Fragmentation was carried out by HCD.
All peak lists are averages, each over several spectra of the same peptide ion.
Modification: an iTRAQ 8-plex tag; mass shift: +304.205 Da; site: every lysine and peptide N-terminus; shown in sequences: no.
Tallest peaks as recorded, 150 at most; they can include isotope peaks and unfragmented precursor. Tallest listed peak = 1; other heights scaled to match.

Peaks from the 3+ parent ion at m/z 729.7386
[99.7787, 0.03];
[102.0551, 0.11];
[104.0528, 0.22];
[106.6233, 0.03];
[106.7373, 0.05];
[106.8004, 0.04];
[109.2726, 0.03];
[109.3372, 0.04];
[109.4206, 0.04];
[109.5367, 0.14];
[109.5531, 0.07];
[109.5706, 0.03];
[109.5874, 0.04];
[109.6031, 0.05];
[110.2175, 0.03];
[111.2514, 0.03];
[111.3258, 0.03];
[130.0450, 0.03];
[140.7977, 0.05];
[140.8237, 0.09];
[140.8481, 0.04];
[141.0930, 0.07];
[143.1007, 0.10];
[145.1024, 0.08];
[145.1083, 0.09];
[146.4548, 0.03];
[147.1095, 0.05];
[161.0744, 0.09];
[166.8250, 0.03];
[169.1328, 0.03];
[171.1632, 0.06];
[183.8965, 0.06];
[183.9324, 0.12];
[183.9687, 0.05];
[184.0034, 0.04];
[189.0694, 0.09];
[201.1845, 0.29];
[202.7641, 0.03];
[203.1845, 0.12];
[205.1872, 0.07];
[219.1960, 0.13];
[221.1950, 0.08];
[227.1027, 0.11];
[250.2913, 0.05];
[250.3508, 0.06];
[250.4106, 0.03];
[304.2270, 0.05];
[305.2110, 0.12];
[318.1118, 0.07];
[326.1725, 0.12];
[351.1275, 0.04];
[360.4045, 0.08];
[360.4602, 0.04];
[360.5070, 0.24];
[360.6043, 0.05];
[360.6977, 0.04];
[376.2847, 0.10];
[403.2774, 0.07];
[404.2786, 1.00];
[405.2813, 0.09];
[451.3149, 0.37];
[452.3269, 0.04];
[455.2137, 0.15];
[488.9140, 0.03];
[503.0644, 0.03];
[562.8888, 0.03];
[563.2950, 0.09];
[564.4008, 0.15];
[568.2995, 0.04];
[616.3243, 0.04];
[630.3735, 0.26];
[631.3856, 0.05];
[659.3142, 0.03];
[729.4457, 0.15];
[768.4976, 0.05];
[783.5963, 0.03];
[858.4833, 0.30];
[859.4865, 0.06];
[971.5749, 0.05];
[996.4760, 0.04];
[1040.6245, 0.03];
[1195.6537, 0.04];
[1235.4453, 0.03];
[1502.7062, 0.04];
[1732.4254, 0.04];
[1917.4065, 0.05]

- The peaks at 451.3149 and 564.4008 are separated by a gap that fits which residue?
  The interval measures 113.0859 and matches leucine or isoleucine (L/I), residue mass 113.0841.

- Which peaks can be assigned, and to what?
  451.31 y1; 564.40 y2; 768.50 y4; 404.28 b1; 630.37 b3; 858.48 b5; 971.57 b6; 376.28 a1; 318.11 internal GME; 326.17 internal PEV; 455.21 internal PEVE; 568.30 internal PEVEL; 102.06 imm E; 104.05 imm M; 305.21 cleaved tag; 405.28 b1 iso1; 631.39 b3 iso1; 859.49 b5 iso1

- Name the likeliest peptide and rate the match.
  VPEVELMGMEGFIK
Confidence: 0.99

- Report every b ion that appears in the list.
  b1, b3, b5 and b6.

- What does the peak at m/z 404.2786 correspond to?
  m/z 404.2786 is labelled b1, which refers to the first residue (V), charge 1+.

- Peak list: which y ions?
  y1, y2 and y4.

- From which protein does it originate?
  Ferredoxin-thioredoxin reductase subunit A2, chloroplastic (FTRA2, Q8LBP6), residues 124 to 137.